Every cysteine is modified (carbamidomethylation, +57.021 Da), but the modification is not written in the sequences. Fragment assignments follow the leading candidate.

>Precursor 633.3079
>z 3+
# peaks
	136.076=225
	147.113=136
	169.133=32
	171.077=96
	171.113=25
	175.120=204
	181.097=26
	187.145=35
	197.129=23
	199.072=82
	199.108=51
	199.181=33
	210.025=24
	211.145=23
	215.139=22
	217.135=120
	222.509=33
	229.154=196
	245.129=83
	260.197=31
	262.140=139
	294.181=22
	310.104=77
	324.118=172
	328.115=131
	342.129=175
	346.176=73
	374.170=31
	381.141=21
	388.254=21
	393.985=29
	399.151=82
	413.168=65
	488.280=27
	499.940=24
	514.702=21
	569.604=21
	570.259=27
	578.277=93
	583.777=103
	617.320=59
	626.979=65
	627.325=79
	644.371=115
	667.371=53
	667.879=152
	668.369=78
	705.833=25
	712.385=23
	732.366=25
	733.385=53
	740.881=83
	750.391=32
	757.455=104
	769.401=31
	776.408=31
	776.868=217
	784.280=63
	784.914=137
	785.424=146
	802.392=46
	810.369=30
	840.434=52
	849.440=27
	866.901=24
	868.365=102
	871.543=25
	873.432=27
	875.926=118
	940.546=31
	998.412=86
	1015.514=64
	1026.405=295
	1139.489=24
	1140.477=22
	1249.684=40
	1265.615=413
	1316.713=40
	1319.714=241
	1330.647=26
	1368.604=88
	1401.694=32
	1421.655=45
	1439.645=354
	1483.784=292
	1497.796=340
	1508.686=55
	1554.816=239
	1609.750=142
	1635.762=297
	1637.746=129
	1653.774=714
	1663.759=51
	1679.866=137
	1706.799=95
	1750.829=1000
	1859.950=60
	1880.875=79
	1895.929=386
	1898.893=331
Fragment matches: -
Candidate sequences: unknown
Measured neutral mass: 1896.902 Da

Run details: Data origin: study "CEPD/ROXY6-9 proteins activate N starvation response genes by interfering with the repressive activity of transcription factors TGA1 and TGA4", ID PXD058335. The sample derives from Arabidopsis thaliana. Experimental condition: strain: Col-0; material: root; treatment: biotin 150 µM, 1 h; extract: streptavidin pull-down of biotinylated proteins. Proteolysis was carried out with trypsin. Run on Q Exactive HF. Fragment m/z values are singly charged equivalents where a charge could be assigned, and as recorded otherwise.